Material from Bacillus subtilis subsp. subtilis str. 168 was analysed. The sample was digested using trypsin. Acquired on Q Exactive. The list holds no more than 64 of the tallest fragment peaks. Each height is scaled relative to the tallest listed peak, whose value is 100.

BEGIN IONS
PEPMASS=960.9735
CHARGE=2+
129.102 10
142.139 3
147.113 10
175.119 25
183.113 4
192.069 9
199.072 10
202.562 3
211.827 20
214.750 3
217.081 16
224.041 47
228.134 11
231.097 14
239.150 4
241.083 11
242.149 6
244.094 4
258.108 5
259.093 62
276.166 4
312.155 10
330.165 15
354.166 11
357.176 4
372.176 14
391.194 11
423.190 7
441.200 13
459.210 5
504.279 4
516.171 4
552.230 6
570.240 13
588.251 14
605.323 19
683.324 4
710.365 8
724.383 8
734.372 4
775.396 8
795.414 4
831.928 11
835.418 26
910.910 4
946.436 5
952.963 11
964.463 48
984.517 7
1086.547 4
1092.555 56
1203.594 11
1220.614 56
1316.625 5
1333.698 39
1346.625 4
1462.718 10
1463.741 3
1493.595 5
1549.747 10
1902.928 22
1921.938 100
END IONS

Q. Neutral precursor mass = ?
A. M = (m/z − 1.00728) × 2 = 1919.932 Da.

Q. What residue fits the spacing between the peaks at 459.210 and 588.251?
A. The spacing comes out at 129.041. That corresponds to glutamate (E), residue mass 129.043.

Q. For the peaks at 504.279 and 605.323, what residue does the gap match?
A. Delta = 101.044; match: threonine (T) (residue mass 101.048).

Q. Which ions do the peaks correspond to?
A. y1 +R = 175.119, y3 +SE = 391.194, y4 +L = 504.279, y5 +T = 605.323, y6 +E = 734.372, y7 +T = 835.418, y8 +E = 964.463, y9 +K = 1092.555, y10 +Q = 1220.614, y11 +L = 1333.698, y13^2+ +SE = 775.396, y14^2+ +I = 831.928, b2 +EE = 259.093, b3 +I = 372.176, b4 +S = 459.210, b5 +E = 588.251, b9 = 1086.547, b11 +TE = 1316.625, y10-17 = 1203.594, b2-18 = 241.083, b3-18 = 354.166, b4-18 = 441.200, b5-18 = 570.240, b6-18 = 683.324, a2 = 231.097, internal-SE-18 = 199.072, internal-SE = 217.081, internal-LQ = 242.149, internal-EIS-18 = 312.155, internal-EIS = 330.165

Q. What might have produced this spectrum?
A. EEISELQKETETLSER (very strong)

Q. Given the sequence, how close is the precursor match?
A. Against the calculated m/z of 960.9735, the error is 0.0 ppm.